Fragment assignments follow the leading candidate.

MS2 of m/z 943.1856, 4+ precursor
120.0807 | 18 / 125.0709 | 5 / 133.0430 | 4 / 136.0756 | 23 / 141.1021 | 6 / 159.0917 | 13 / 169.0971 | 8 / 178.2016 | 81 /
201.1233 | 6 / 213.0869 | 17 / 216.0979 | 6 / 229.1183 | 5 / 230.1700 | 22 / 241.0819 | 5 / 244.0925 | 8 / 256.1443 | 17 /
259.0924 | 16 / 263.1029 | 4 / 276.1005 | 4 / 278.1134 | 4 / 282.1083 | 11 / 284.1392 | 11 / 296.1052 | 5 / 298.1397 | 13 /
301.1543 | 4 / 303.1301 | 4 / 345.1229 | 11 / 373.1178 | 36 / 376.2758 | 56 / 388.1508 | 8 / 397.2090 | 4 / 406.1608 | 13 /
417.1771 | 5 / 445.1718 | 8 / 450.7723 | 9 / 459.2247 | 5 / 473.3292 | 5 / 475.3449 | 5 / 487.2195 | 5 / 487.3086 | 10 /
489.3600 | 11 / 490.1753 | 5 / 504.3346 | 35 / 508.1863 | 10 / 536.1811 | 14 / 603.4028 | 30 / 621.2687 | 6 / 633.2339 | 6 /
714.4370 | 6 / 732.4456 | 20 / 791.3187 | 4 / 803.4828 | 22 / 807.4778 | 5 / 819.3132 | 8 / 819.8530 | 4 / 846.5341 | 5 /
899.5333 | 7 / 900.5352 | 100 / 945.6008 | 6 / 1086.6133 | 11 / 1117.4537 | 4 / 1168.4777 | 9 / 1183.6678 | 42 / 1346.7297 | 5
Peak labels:
mz,ion
376.2758,y1
504.3346,y2
603.4028,y3
732.4456,y4
803.4828,y5
900.5352,y6
450.7723,y6^2
1086.6133,y7
1183.6678,y8
1346.7297,y9
259.0924,b2
406.1608,b3
1117.4537,b9
487.3086,y2-NH3
714.4370,y4-H2O
241.0819,b2-H2O
388.1508,b3-H2O
487.2195,b4-H2O
141.1021,PA-CO internal
169.0971,PA internal
201.1233,EV-CO internal
213.0869,PD internal
216.0979,SQ internal
229.1183,EV internal
244.0925,DQ internal
256.1443,PW-CO internal
276.1005,QM(ox) internal
278.1134,NY internal
284.1392,PW internal
298.1397,PAE internal
303.1301,SSQ internal
373.1178,PDC(cam) internal
397.2090,PAEV internal
536.1811,PDC(cam)Y internal
633.2339,PDC(cam)YP internal
819.3132,PDC(cam)YPW internal
120.0807,imm(F)
133.0430,imm(C(cam))
136.0756,imm(Y)
159.0917,imm(W)
230.1700,tag ion
Best candidate: EEFVSSQM(ox)YSTNYDQILPDC(cam)YPWPAEVQK(tmt), probable, 90%
Modifications: oxidation on M8, carbamidomethylation on C20 and a TMT 6/10/11-plex tag on K29
Precursor mass error: -0.9 ppm
Backbone bonds with an ion: 12 of 28
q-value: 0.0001
Protein match: NADP-dependent malic enzyme (Me1, P06801)
Protein positions: 537-565
Neutral mass: 3768.713 Da
Order taken from the database: V4-Y9, S10-C20

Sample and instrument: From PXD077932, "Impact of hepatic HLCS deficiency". The sample was sourced from Mus musculus. Sample conditions: run type: fraction series; material: liver; genotype: Hlcs floxed; time: 24 h fasted; tmt mix: eGFP-injected control and iCre-injected Hlcs liver knockout; fraction: 16. Digestion was done with trypsin. Acquisition: HCD on Orbitrap Fusion Lumos.